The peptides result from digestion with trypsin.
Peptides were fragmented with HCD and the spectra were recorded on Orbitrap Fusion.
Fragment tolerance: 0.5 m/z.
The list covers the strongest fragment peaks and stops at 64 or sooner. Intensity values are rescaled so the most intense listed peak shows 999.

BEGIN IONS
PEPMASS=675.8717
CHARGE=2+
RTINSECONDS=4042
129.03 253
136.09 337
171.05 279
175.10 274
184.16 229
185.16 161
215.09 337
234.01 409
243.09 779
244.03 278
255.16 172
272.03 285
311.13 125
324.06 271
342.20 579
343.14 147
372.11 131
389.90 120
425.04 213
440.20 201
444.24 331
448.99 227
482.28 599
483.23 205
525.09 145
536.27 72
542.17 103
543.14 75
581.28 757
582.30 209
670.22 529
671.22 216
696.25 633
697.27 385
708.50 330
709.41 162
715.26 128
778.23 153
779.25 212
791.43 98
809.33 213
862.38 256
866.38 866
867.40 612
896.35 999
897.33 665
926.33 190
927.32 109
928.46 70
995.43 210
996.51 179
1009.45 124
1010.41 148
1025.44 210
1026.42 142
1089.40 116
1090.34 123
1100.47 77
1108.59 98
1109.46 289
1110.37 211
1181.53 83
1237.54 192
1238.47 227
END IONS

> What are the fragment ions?
y1	175.10
y2	272.03
y4	482.28
y5	581.28
y6	696.25
y7	809.33
y8	866.38
y9	995.43
y10	1109.46
y12	1237.54
b2	171.05
b6	542.17
b6-NH3	525.09
y4 isotope	483.23
y5 isotope	582.30
y8 isotope	867.40
y10 isotope	1110.37

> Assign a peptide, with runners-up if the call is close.
IGANEGIDVPIPR
Posterior probability: 99%

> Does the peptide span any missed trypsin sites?
There are none.

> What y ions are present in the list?
y1, y2, y4, y5, y6, y7, y8, y9, y10 and y12.